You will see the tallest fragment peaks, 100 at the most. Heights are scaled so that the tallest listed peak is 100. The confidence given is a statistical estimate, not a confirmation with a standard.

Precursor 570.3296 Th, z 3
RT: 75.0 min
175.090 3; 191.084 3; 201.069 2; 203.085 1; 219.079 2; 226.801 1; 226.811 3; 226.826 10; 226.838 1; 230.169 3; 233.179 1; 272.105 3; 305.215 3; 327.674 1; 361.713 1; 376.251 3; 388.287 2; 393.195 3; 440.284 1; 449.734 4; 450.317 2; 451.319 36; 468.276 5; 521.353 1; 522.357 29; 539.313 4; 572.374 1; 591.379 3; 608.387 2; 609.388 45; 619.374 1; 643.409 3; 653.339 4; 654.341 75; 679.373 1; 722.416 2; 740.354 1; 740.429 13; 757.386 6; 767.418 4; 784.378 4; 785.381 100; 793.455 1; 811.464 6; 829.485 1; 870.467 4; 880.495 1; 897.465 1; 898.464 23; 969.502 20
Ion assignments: 767.418: y7; 880.495: y8 +I; 376.251: b1 +[+304.2071]-A; 572.374: b3 +PV; 643.409: b4 +A; 829.485: b5 +W; 811.464: b5-H2O; 305.215: whole tag
Best match: [+304.2071]-APVAWIGHDLVAR
Assignment confidence: 0.60
Other candidates: [+304.2071]-HNLRGSMSAK[+304.2071] (confidence 0.20)
More than one sequence is compatible with the scan.
Observed mass: 1707.967 Da

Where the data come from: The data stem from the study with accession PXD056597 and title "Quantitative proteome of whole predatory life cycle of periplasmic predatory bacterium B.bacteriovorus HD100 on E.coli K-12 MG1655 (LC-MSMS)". The biological material was derived from Bdellovibrio bacteriovorus HD100. The protease here was trypsin. The mass spectrometer used for acquisition was Orbitrap Fusion Lumos.